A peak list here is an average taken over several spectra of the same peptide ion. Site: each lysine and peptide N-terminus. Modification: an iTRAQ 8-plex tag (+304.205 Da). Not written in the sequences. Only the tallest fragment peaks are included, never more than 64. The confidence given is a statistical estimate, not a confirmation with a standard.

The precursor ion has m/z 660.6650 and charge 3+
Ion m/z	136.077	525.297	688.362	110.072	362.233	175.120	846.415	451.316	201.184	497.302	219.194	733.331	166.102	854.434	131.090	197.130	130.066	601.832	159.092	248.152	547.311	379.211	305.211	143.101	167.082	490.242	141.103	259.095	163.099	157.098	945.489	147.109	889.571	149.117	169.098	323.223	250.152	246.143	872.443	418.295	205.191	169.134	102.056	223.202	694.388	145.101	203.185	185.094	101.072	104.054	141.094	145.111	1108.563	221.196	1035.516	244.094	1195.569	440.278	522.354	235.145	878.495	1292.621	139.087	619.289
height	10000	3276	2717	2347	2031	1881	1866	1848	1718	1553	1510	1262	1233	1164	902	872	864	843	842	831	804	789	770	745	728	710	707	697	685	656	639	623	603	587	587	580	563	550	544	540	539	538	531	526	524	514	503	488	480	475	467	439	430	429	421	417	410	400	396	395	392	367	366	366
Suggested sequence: GYYPSYVLNEWER
Posterior probability: 99%
Next best: n/a
Modified residues: only the fixed ones
Formula: C86[13C]7H130N21[15N]O26
Explained intensity: 54%
Order not shown by the fragments: W11-E12
Fragment annotation: 175.120: y1 +R | 490.242: y3 +WE | 619.289: y4 +E | 733.331: y5 +N | 846.415: y6 +L | 945.489: y7 +V | 1108.563: y8 +Y | 1195.569: y9 +S | 1292.621: y10 +P | 362.233: b1 +G | 525.297: b2 +Y | 688.362: b3 +Y | 872.443: b5 +PS | 1035.516: b6 +Y | 854.434: b5-H2O | 497.302: a2 | 157.098: int. PS-CO | 167.082: int. PS-H2O | 185.094: int. PS | 244.094: int. NE | 102.056: E immonium | 136.077: Y immonium | 159.092: W immonium | 305.211: tag ion

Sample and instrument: The sample derives from Escherichia coli. Fragmentation was carried out by HCD.